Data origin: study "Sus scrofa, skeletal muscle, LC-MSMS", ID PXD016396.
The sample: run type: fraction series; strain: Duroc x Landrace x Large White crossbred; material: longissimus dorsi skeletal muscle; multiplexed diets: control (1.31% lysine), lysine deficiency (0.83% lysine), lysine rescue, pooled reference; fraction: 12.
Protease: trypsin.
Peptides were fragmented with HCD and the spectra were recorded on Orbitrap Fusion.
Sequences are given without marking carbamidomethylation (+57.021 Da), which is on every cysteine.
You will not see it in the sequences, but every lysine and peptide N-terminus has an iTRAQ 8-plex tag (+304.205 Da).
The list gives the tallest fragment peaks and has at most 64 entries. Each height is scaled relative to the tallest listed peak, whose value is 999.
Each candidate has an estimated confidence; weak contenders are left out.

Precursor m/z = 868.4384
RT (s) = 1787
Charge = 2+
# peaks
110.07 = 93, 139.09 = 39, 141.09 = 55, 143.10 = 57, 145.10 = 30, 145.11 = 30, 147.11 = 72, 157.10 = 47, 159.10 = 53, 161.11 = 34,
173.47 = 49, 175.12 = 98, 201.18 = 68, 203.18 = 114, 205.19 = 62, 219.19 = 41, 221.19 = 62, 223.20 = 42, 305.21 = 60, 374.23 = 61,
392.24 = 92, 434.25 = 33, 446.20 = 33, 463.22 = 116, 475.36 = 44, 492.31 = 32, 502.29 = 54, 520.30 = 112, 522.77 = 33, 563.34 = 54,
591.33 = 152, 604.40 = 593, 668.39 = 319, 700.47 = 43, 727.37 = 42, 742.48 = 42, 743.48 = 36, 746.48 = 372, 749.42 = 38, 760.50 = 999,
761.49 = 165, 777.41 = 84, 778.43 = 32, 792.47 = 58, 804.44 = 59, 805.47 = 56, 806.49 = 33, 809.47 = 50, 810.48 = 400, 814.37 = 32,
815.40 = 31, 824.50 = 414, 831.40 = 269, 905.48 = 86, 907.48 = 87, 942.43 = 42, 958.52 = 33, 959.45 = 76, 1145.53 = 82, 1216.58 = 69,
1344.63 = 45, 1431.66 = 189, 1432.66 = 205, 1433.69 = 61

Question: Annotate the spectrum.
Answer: 175.12: y1; 463.22: y5; 831.40: y9; 959.45: y10; 1145.53: y11; 1216.58: y12; 1344.63: y13; 392.24: b1; 520.30: b2; 591.33: b3; 777.41: b4; 905.48: b5; 446.20: y5-NH3; 814.37: y9-NH3; 942.43: y10-NH3; 502.29: b2-H2O; 492.31: a2; 563.34: a3; 749.42: a4

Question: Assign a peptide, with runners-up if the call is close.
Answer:
- SQAWQPAAEGSGSR (99%)